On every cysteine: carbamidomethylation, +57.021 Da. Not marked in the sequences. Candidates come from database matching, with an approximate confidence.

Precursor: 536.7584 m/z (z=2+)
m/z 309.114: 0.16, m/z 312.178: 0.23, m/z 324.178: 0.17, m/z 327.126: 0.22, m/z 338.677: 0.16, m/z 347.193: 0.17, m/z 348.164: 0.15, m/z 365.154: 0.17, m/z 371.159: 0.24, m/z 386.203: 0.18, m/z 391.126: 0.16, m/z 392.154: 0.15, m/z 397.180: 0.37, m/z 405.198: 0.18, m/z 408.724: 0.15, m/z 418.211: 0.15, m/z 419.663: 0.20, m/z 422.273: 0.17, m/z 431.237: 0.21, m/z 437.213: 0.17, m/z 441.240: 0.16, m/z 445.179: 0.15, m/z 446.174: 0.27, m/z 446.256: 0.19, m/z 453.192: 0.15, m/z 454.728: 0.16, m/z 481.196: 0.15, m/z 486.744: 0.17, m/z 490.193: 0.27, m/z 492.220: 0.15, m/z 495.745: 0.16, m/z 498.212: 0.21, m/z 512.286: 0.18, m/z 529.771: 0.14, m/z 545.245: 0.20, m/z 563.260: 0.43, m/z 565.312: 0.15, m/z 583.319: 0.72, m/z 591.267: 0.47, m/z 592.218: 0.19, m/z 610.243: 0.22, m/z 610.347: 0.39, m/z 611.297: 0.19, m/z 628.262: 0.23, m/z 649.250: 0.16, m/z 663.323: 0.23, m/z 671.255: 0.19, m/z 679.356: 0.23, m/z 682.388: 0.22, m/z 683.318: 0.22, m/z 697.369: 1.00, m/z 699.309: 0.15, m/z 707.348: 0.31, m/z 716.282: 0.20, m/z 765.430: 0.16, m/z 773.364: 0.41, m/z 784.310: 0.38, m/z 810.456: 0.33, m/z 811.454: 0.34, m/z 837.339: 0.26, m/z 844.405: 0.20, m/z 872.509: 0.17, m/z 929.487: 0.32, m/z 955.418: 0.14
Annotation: y(3) at 347.193; y(4) at 446.256; y(5) at 583.319; y(6) at 682.388; b(3) at 391.126; b(4) at 490.193; y(5)-H2O at 565.312; b(7)-H2O at 837.339
Best hit: ENM[+15.9949]VHVEAK
How sure: 90%
Alternative assignments: -
Mods: oxidation on M3
Molecular formula: C44H73N13O16S
Calculated monoisotopic mass: 1071.5019 Da
Mass error: +0.3 ppm
Explained intensity: 14%
Cleavages seen: 4 of 8
Neutral mass: 1071.502 Da

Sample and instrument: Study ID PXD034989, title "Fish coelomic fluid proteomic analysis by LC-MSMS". The proteins were cleaved with trypsin. Acquisition instrument: timsTOF Pro.